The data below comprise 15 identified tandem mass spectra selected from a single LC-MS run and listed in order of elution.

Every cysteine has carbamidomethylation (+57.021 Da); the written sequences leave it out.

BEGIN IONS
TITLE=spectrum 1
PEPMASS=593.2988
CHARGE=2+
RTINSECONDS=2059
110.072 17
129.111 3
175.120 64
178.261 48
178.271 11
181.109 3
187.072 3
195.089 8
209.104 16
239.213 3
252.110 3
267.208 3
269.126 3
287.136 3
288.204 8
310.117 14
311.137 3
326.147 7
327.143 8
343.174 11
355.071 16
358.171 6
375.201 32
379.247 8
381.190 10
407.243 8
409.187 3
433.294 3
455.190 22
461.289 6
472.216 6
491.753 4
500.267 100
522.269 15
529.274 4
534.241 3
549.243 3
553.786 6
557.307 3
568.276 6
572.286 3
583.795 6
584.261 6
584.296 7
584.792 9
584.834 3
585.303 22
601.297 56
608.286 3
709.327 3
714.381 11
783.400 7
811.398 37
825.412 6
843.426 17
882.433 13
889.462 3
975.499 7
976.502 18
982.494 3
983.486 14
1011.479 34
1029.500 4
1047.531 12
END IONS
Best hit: ADREIPEAER
Estimated probability: 99%
Chemical formula: C48H80N16O19
Explained intensity: 62%
Organism: Rhizobium etli
Peak identities: 175.120 -> y1 | 187.072 -> b2 | 287.136 -> y2-NH3 | 326.147 -> b3-NH3 | 343.174 -> b3 | 358.171 -> y3-NH3 | 375.201 -> y3 | 455.190 -> b4-NH3 | 472.216 -> b4 | 491.753 -> y8-NH3^2+ | 500.267 -> y8^2+ | 557.307 -> a5 | 568.276 -> b5-NH3 | 584.296 -> precursor-H2O^2+ | 584.792 -> precursor-H2O^2+ M+1 | 585.303 -> b5 | 601.297 -> y5 | 714.381 -> y6 | 783.400 -> a7 | 811.398 -> b7 | 825.412 -> y7-H2O | 843.426 -> y7 | 882.433 -> b8 | 982.494 -> y8-NH3 | 983.486 -> a9 | 1011.479 -> b9

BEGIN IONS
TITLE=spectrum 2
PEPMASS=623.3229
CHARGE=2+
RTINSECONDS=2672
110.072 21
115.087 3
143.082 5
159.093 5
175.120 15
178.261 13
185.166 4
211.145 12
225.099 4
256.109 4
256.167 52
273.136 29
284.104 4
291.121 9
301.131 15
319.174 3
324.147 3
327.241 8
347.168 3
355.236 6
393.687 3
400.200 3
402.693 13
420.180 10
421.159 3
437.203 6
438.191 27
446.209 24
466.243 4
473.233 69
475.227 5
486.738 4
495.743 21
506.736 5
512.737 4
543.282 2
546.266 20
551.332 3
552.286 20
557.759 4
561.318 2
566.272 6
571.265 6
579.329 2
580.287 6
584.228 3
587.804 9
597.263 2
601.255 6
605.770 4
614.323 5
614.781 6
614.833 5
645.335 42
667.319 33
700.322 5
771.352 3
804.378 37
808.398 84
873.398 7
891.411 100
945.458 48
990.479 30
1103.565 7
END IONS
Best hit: AALVSHSNFGSR
Estimated probability: 99%
Chemical formula: C53H84N18O17
Explained intensity: 49%
Organism: Rhizobium etli
Peak identities: 110.072 -> imm H | 115.087 -> a2 | 143.082 -> b2 | 175.120 -> y1 | 225.099 -> int(SH) | 256.167 -> b3 | 319.174 -> y3 | 327.241 -> a4 | 355.236 -> b4 | 393.687 -> y7-H2O^2+ | 402.693 -> y7^2+ | 437.203 -> y8-H2O^2+ | 446.209 -> y8^2+ | 466.243 -> y4 | 486.738 -> y9-H2O^2+ | 495.743 -> y9^2+ | 543.282 -> y10-H2O^2+ | 551.332 -> a6 | 552.286 -> y10^2+ | 561.318 -> b6-H2O | 579.329 -> b6 | 580.287 -> y5 | 587.804 -> y11^2+ | 614.323 -> precursor-H2O^2+ | 667.319 -> y6 | 804.378 -> y7 | 873.398 -> y8-H2O | 891.411 -> y8 | 990.479 -> y9 | 1103.565 -> y10
Another precursor seems to contribute: NWHYVAQGDR, 2+, precursor 623.29. Ions: 301.131 -> b2 | 347.168 -> y3 | 438.191 -> b3 | 475.227 -> y4 | 546.266 -> y5 | 601.255 -> b4 | 645.335 -> y6 | 700.322 -> b5 | 808.398 -> y7 | 945.458 -> y8

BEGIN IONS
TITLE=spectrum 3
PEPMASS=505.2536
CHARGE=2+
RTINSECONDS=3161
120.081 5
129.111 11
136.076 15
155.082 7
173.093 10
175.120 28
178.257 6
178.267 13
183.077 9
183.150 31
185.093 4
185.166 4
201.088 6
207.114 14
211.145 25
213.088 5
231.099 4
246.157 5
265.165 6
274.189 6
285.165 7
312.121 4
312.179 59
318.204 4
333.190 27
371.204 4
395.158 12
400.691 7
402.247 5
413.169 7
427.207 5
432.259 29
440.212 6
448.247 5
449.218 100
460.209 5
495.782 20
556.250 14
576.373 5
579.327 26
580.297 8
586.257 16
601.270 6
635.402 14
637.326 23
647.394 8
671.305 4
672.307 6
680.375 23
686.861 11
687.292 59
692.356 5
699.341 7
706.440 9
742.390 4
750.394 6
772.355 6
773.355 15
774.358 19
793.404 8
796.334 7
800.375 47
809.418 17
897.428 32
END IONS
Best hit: EAETFVSAR
Estimated probability: 99%
Chemical formula: C43H68N12O16
Explained intensity: 21%
Organism: Rhizobium etli
Peak identities: 120.081 -> imm F | 173.093 -> a2 | 175.120 -> y1 | 183.077 -> b2-H2O | 201.088 -> b2 | 246.157 -> y2 | 312.121 -> b3-H2O | 333.190 -> y3 | 413.169 -> b4-H2O | 432.259 -> y4 | 579.327 -> y5 | 680.375 -> y6 | 809.418 -> y7

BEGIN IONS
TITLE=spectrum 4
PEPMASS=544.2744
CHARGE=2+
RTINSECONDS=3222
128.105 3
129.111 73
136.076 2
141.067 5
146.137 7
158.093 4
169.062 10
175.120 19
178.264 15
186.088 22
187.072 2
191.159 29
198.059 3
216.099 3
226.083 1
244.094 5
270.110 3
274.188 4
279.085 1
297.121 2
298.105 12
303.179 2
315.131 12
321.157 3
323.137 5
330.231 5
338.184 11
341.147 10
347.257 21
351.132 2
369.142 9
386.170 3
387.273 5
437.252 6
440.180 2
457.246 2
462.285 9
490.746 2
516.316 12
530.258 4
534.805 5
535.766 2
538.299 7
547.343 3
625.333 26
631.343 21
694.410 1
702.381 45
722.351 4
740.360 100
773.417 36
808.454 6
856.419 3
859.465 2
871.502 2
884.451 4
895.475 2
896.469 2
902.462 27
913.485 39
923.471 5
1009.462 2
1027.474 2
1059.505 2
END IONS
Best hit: ANEAADELVR
Estimated probability: 99%
Chemical formula: C44H74N14O18
Explained intensity: 36%
Organism: Rhizobium etli
Peak identities: 158.093 -> a2 | 169.062 -> b2-NH3 | 175.120 -> y1 | 186.088 -> b2 | 274.188 -> y2 | 297.121 -> b3-H2O | 298.105 -> b3-NH3 | 315.131 -> b3 | 369.142 -> b4-NH3 | 386.170 -> b4 | 387.273 -> y3 | 440.180 -> b5-NH3 | 516.316 -> y4 | 535.766 -> precursor-NH3^2+ | 631.343 -> y5 | 702.381 -> y6 | 773.417 -> y7 | 884.451 -> y8-H2O | 902.462 -> y8

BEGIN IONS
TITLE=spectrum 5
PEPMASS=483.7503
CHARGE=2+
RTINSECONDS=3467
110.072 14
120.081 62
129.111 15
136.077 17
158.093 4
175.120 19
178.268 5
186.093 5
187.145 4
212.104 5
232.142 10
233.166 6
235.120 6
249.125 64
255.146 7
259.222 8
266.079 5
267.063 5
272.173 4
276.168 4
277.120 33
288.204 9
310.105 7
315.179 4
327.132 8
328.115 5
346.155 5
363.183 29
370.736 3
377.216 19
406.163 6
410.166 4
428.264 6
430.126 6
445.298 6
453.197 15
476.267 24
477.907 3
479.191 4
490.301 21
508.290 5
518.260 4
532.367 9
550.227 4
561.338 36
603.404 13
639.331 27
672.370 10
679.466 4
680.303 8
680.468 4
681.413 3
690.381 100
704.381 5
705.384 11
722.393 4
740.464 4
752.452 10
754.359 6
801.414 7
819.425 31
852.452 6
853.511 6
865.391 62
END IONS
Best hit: FEEALTTR
Estimated probability: 99%
Chemical formula: C42H67N11O15
Explained intensity: 48%
Organism: Rhizobium etli
Peak identities: 120.081 -> imm F | 158.093 -> y1-NH3 | 175.120 -> y1 | 249.125 -> a2 | 276.168 -> y2 | 277.120 -> b2 | 377.216 -> y3 | 406.163 -> b3 | 490.301 -> y4 | 561.338 -> y5 | 672.370 -> y6-H2O | 690.381 -> y6 | 801.414 -> y7-H2O | 819.425 -> y7

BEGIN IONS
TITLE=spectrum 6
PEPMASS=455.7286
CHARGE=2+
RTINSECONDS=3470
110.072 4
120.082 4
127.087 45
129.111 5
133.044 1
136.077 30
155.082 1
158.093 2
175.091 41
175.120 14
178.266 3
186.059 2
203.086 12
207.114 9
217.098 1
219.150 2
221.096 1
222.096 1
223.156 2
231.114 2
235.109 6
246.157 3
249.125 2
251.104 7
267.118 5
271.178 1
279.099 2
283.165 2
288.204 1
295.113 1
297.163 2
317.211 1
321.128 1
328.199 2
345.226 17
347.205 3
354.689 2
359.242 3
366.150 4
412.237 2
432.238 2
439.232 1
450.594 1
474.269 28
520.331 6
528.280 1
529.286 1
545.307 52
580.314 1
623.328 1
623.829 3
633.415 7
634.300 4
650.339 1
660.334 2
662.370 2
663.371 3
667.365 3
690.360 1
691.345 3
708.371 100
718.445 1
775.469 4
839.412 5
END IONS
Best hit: AMYAEGLR
Estimated probability: 99%
Chemical formula: C39H63N11O12S
Explained intensity: 70%
Organism: Rhizobium etli
Peak identities: 136.077 -> imm Y | 158.093 -> y1-NH3 | 175.091 -> a2 | 175.120 -> y1 | 203.086 -> b2 | 207.114 -> int(YA-CO) | 235.109 -> int(YA) | 267.118 -> int(MY-CO) | 271.178 -> y2-NH3 | 288.204 -> y2 | 295.113 -> int(MY) | 328.199 -> y3-NH3 | 345.226 -> y3 | 354.689 -> y6^2+ | 366.150 -> b3 | 474.269 -> y4 | 528.280 -> y5-NH3 | 545.307 -> y5 | 690.360 -> y6-H2O | 691.345 -> y6-NH3 | 708.371 -> y6 | 839.412 -> y7

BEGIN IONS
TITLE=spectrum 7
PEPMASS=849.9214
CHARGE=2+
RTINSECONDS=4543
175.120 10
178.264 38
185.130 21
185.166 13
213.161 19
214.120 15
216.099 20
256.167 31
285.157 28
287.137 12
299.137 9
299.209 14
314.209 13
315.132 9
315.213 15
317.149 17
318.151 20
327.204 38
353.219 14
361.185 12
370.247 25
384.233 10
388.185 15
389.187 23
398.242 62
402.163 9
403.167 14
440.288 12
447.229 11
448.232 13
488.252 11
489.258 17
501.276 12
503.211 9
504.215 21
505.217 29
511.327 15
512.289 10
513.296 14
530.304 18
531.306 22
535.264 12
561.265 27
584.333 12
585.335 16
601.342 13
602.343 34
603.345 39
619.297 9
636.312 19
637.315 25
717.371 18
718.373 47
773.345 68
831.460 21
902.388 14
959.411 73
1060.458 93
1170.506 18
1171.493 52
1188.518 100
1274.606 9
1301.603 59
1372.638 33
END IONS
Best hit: LAAAAIQTGEPDAEGER
Estimated probability: 99%
Chemical formula: C70H115N21O28
Explained intensity: 53%
Organism: Rhizobium etli
Peak identities: 175.120 -> y1 | 185.130 -> b2 | 214.120 -> int(AAA) | 256.167 -> b3 | 285.157 -> int(AAAA) | 287.137 -> y2-NH3 | 299.209 -> a4 | 327.204 -> b4 | 361.185 -> y3 | 370.247 -> a5 | 398.242 -> b5 | 511.327 -> b6 | 561.265 -> y5 | 773.345 -> y7 | 902.388 -> y8 | 959.411 -> y9 | 1060.458 -> y10 | 1170.506 -> y11-H2O | 1171.493 -> y11-NH3 | 1188.518 -> y11 | 1301.603 -> y12 | 1372.638 -> y13

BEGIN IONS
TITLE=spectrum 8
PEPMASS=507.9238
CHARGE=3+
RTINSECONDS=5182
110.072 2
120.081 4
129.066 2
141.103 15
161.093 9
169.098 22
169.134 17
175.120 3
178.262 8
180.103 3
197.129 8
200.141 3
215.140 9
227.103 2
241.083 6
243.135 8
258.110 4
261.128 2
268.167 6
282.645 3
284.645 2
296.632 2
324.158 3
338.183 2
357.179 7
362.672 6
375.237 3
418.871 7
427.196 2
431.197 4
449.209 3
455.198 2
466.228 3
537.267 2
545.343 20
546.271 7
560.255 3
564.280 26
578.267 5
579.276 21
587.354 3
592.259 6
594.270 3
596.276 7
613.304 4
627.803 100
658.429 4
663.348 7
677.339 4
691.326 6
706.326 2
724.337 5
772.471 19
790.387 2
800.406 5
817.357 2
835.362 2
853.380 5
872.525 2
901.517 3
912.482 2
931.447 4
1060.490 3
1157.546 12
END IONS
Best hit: APVPPEMHVPERY
Estimated probability: 99%
Chemical formula: C69H104N18O19S
Explained intensity: 62%
Organism: Rhizobium etli
Peak identities: 110.072 -> imm H | 141.103 -> a2 | 169.098 -> b2 | 169.134 -> int(PV-CO) | 197.129 -> int(PV) | 227.103 -> int(PE) | 268.167 -> b3 | 282.645 -> y4^2+ | 324.158 -> int(PPE) | 338.183 -> y2 | 418.871 -> y10^3+ | 455.198 -> int(PPEM) | 466.228 -> y7^2+ | 546.271 -> y4-H2O | 564.280 -> y4 | 579.276 -> y9^2+ | 592.259 -> int(PPEMH) | 594.270 -> int(PEMHV) | 627.803 -> y10^2+ | 663.348 -> y5 | 677.339 -> y11^2+ | 691.326 -> int(PPEMHV) | 800.406 -> y6 | 931.447 -> y7 | 1060.490 -> y8 | 1157.546 -> y9

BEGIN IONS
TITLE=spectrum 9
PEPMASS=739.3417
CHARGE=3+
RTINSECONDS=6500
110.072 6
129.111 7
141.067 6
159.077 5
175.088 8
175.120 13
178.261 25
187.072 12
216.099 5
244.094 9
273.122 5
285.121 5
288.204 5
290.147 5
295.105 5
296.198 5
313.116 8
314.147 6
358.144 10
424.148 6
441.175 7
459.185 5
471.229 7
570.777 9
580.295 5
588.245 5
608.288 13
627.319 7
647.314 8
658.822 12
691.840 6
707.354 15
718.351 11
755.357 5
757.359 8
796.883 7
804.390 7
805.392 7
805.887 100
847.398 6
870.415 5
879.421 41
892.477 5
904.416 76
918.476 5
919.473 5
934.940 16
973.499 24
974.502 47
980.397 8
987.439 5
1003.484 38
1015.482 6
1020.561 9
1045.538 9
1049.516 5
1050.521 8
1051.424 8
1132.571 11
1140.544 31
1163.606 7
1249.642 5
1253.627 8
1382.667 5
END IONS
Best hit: ADGSQFPMELHVGEATANGER
Estimated probability: 99%
Chemical formula: C92H142N28O34S
Explained intensity: 65%
Organism: Rhizobium etli
Peak identities: 110.072 -> imm H | 159.077 -> a2 | 175.120 -> y1 | 187.072 -> b2 | 216.099 -> a3 | 244.094 -> b3 | 273.122 -> int(GSQ) | 313.116 -> b4-H2O | 358.144 -> int(PME) | 441.175 -> b5-H2O | 459.185 -> b5 | 471.229 -> int(PMEL) | 570.777 -> y11^2+ | 588.245 -> b6-H2O | 608.288 -> int(PMELH) | 627.319 -> y12^2+ | 647.314 -> y6 | 691.840 -> y13^2+ | 707.354 -> int(PMELHV) | 718.351 -> y7 | 757.359 -> y14^2+ | 796.883 -> y15-H2O^2+ | 805.887 -> y15^2+ | 847.398 -> y8 | 870.415 -> y16-H2O^2+ | 879.421 -> y16^2+ | 904.416 -> y9 | 934.940 -> y17-NH3^2+ | 1003.484 -> y10 | 1015.482 -> y19^2+ | 1140.544 -> y11 | 1253.627 -> y12 | 1382.667 -> y13

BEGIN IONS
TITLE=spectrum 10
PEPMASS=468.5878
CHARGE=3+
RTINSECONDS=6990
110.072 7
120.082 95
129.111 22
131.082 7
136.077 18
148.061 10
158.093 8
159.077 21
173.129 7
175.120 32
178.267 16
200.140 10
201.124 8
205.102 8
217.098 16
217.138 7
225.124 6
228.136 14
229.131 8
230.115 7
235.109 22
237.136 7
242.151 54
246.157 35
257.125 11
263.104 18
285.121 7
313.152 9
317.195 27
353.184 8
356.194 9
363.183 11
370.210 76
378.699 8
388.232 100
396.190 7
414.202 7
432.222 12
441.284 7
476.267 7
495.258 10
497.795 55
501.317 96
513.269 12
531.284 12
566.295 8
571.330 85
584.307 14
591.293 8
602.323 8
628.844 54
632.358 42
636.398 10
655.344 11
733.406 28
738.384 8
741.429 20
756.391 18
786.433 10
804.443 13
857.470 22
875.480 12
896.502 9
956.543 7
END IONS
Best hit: FDFPRPLVGEAR
Estimated probability: 99%
Chemical formula: C65H98N18O17
Explained intensity: 33%
Organism: Rhizobium etli
Peak identities: 120.082 -> imm F | 158.093 -> y1-NH3 | 175.120 -> y1 | 229.131 -> y2-NH3 | 235.109 -> a2 | 246.157 -> y2 | 263.104 -> b2 | 432.222 -> y4 | 497.795 -> y9^2+ | 571.330 -> y10^2+ | 628.844 -> y11^2+ | 741.429 -> y7
Another precursor seems to contribute: TGATTVAATMIAAAR, 3+, precursor 469.26. Ions: 159.077 -> b2 | 230.115 -> b3 | 317.195 -> y3 | 388.232 -> y4 | 501.317 -> y5 | 531.284 -> b6 | 632.358 -> y6 | 733.406 -> y7 | 804.443 -> y8 | 875.480 -> y9

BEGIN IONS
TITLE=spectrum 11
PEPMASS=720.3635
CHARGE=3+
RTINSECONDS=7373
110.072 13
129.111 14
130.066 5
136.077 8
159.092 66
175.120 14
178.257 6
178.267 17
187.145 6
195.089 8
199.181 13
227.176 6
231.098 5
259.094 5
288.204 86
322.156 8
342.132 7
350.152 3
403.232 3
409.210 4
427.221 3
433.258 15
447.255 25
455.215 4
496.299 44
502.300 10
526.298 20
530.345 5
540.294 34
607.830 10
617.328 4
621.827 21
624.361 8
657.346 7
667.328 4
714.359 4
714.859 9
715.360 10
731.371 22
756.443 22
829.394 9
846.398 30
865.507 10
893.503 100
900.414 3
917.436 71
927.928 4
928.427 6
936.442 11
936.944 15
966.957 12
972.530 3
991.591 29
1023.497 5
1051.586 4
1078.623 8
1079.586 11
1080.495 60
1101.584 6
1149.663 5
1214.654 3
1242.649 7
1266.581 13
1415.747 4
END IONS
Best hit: LLFRPEHWYADNDVDLR
Estimated probability: 99%
Chemical formula: C99H143N27O28
Explained intensity: 76%
Organism: Rhizobium etli
Peak identities: 110.072 -> imm H | 136.077 -> imm Y | 159.092 -> imm W | 175.120 -> y1 | 199.181 -> a2 | 227.176 -> b2 | 288.204 -> y2 | 322.156 -> int(WY-CO) | 350.152 -> int(WY) | 403.232 -> y3 | 447.255 -> b7^2+ | 502.300 -> y4 | 530.345 -> b4 | 540.294 -> b8^2+ | 617.328 -> y5 | 621.827 -> b9^2+ | 657.346 -> b10^2+ | 714.359 -> precursor-H2O^3+ | 714.859 -> b11^2+ | 715.360 -> b11^2+ M+1 | 731.371 -> y6 | 756.443 -> b6 | 829.394 -> b13^2+ | 846.398 -> y7 | 865.507 -> a7 | 893.503 -> b7 | 900.414 -> y8-NH3 | 917.436 -> y8 | 927.928 -> b15-NH3^2+ | 928.427 -> b15-NH3^2+ M+1 | 936.442 -> b15^2+ | 936.944 -> b15^2+ M+1 | 966.957 -> y15^2+ | 1023.497 -> y16^2+ | 1051.586 -> a8 | 1079.586 -> b8 | 1080.495 -> y9 | 1214.654 -> a9 | 1242.649 -> b9 | 1266.581 -> y10

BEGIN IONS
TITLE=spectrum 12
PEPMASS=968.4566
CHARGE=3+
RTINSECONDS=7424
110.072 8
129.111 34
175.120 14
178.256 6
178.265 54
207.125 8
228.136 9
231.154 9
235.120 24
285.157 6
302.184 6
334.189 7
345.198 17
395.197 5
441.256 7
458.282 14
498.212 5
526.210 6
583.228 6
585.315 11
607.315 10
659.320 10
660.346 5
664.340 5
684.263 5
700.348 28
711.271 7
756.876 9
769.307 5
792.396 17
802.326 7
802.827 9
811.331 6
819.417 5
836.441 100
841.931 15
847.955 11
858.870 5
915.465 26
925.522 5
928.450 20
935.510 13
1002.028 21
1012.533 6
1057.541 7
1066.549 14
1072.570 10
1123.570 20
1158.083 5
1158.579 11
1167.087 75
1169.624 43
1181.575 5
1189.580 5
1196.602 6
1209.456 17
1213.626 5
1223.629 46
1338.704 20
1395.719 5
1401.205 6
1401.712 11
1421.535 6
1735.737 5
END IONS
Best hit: SDWHGWMGHDPDISLPHVPGHELAGR
Estimated probability: 90%
Chemical formula: C129H183N39O37S
Explained intensity: 33%
Organism: Rhizobium etli
Peak identities: 110.072 -> imm H | 175.120 -> y1 | 334.189 -> int(PHV) | 498.212 -> a4 | 526.210 -> b4 | 583.228 -> b5 | 585.315 -> y11^2+ | 711.271 -> b12^2+ | 769.307 -> b6 | 802.326 -> b14-H2O^2+ | 802.827 -> b14-H2O^2+ M+1 | 811.331 -> b14^2+ | 819.417 -> y8-NH3 | 836.441 -> y8 | 847.955 -> y16^2+ | 858.870 -> b15-H2O^2+ | 935.510 -> y9 | 1072.570 -> y10 | 1169.624 -> y11 | 1189.580 -> y22^2+ | 1209.456 -> b10 | 1421.535 -> b12

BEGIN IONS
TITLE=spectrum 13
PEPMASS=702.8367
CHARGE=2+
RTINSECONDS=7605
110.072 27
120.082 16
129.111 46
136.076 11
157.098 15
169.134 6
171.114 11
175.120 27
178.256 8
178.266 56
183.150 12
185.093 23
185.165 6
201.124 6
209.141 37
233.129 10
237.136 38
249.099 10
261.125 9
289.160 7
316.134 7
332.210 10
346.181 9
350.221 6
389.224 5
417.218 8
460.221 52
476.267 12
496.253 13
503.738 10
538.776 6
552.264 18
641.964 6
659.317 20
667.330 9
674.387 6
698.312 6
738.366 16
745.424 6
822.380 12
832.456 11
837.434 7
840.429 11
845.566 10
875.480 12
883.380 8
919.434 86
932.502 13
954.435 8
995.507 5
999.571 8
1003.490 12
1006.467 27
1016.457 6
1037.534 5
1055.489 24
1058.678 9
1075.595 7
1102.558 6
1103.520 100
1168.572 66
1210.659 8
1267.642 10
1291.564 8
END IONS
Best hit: LGMPSPYYSFSR
Estimated probability: 99%
Chemical formula: C65H93N15O18S
Explained intensity: 38%
Organism: Rhizobium etli
Peak identities: 120.082 -> imm F | 136.076 -> imm Y | 171.114 -> b2 | 175.120 -> y1 | 316.134 -> int(MPS) | 460.221 -> y7^2+ | 496.253 -> y4 | 503.738 -> y8^2+ | 552.264 -> y9^2+ | 659.317 -> y5 | 822.380 -> y6 | 919.434 -> y7 | 1006.467 -> y8 | 1103.520 -> y9

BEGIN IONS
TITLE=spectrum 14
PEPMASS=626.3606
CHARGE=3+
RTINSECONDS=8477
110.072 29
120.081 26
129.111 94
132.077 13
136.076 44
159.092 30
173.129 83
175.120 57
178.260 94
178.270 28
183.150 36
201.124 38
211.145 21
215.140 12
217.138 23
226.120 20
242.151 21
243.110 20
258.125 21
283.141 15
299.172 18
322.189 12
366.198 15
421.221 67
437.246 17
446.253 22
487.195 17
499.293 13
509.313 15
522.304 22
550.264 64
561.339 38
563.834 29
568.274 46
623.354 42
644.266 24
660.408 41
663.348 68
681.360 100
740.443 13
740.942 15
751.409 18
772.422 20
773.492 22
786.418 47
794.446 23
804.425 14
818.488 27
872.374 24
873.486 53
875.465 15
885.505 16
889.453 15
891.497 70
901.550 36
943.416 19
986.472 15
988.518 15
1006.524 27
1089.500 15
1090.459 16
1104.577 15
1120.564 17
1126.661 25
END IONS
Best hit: NQPGIGLAPQGAIVTITAR
Estimated probability: 90%
Chemical formula: C82H141N25O25
Explained intensity: 26%
Organism: Rhizobium etli
Peak identities: 175.120 -> y1 | 242.151 -> int(GLA) | 243.110 -> b2 | 283.141 -> int(QPG) | 322.189 -> y6-NH3^2+ | 509.313 -> int(PGIGLA) | 550.264 -> b6-NH3 | 561.339 -> y5 | 563.834 -> y11^2+ | 660.408 -> y6 | 663.348 -> b7-NH3 | 740.942 -> y15^2+ | 751.409 -> b8 | 773.492 -> y7 | 901.550 -> y9 | 1104.577 -> b12 | 1126.661 -> y11

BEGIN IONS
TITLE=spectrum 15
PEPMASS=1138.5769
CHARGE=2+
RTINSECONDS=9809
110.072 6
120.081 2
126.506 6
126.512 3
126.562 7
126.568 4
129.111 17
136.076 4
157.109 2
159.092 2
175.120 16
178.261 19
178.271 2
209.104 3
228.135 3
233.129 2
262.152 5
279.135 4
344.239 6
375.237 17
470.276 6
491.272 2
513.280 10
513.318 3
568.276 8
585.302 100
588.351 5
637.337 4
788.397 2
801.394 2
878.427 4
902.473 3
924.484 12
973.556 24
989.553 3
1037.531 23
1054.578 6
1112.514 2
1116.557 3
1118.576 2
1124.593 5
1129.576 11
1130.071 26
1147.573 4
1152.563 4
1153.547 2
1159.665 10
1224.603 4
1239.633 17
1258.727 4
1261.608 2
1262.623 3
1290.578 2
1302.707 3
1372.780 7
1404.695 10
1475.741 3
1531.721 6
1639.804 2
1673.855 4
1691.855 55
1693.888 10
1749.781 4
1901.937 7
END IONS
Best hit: RLAEDPVTLEDLSAEFDISR
Estimated probability: 90%
Chemical formula: C98H158N26O36
Explained intensity: 59%
Organism: Rhizobium etli
Peak identities: 120.081 -> imm F | 129.111 -> a1 | 157.109 -> y1-H2O | 175.120 -> y1 | 262.152 -> y2 | 375.237 -> y3 | 470.276 -> b4 | 568.276 -> b5-NH3 | 585.302 -> b5 | 637.337 -> y5 | 1037.531 -> y9 | 1124.593 -> b10 | 1129.576 -> precursor-H2O^2+ | 1130.071 -> precursor-NH3^2+ | 1152.563 -> y10 | 1239.633 -> b11 | 1639.804 -> b15 | 1673.855 -> y15-H2O | 1691.855 -> y15 | 1901.937 -> b17

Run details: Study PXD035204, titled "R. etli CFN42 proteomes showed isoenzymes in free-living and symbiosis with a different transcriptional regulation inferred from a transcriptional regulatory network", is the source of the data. The analysed material came from Rhizobium etli CFN 42. Experimental condition: strain: CFN42; material: bacteroids from root nodules; setting: symbiosis with Phaseolus vulgaris; time: 18 days post-inoculation. Proteolysis: trypsin. The instrument in this experiment was LTQ; ions were fragmented by HCD.